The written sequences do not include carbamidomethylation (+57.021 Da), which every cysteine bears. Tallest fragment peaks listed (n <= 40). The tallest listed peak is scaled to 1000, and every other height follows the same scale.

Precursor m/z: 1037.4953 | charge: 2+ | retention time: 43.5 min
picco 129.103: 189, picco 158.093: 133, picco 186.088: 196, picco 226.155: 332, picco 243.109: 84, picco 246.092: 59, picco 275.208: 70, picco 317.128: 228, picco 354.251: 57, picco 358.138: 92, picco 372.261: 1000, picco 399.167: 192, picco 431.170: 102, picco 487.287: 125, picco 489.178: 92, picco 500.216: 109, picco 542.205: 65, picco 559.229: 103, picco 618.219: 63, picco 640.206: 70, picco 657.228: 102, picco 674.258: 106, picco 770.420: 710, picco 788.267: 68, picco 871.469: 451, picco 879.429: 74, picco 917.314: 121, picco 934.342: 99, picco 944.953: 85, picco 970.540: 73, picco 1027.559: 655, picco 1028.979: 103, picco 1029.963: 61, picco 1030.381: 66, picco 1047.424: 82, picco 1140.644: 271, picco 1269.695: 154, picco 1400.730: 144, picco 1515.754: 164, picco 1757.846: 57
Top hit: NAMNQDMEIGVTPWDPKK
Match confidence: confident
Calculated monoisotopic mass: 2072.9659 Da
Mass error: +4.9 ppm
Share of listed intensity explained: 96%
Organism: Homo sapiens
Measured neutral mass: 2072.976 Da
Order not shown by the fragments: N1-A2, P13-W14
Peak labels:
129.103 → y1-H2O
158.093 → a2
186.088 → b2
226.155 → internal PK
243.109 → internal NQ
246.092 → internal MN
275.208 → y2
317.128 → b3
354.251 → y3-H2O
358.138 → internal NQD
372.261 → y3
399.167 → internal PWD
431.170 → b4
487.287 → y4
489.178 → internal MNQD
500.216 → internal TPWD
542.205 → b5-NH3
559.229 → b5
657.228 → b6-NH3
674.258 → b6
770.420 → y6
788.267 → b7-NH3
871.469 → y7
879.429 → y15++
917.314 → b8-NH3
934.342 → b8
944.953 → y16++
970.540 → y8
1027.559 → y9
1028.979 → parent-NH3++
1047.424 → b9
1140.644 → y10
1269.695 → y11
1400.730 → y12
1515.754 → y13
1757.846 → y15

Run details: The sample was taken from Homo sapiens. Proteins were cut into peptides with trypsin. Which fragmentation method? HCD.